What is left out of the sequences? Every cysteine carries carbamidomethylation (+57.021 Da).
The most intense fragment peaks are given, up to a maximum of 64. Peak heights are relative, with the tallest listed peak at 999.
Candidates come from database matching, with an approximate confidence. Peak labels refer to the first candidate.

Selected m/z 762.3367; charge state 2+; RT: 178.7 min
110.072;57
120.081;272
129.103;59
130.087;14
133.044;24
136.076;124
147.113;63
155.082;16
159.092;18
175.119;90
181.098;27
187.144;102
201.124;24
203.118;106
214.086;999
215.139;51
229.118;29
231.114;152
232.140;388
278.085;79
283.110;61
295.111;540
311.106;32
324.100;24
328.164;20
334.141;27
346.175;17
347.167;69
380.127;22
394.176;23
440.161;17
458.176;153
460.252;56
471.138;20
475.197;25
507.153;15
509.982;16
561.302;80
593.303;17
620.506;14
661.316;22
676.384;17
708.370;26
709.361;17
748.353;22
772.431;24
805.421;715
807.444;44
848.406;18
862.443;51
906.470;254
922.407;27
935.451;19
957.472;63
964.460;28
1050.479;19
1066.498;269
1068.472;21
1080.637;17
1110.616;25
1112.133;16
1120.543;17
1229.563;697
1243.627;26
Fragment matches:
175.119	y1 +R
232.140	y2 +G
347.167	y3 +D
460.252	y4 +L
561.302	y5 +T
708.370	y6 +F
805.421	y7 +P
906.470	y8 +T
1066.498	y9 +C
1229.563	y10 +Y
295.111	b2 +FM[Oxidation]
458.176	b3 +Y
346.175	y6-NH3++
231.114	b2-CH4SO
394.176	b3-CH4SO
440.161	b3-H2O
187.144	int TL-CO
201.124	int LD-CO
215.139	int TL
229.118	int LD
283.110	int M[Oxidation]Y-CO
311.106	int M[Oxidation]Y
324.100	int YC
471.138	int M[Oxidation]YC
120.081	immonium F
133.044	immonium C(cam)
136.076	immonium Y
Sequence: FM[Oxidation]YCTPFTLDGR - near certain
Molecular formula: C68H98N16O20S2 | Monoisotopic mass: 1522.6585 Da | Precursor mass error: +0.2 ppm | Organism: Homo sapiens | Measured neutral mass: 1522.659 Da

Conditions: The biological material was derived from Homo sapiens. Sample details: strain: HEK293T; material: cells; method: Q Exactive, data-dependent MS/MS. The proteins had been digested by trypsin. Fragmented using HCD.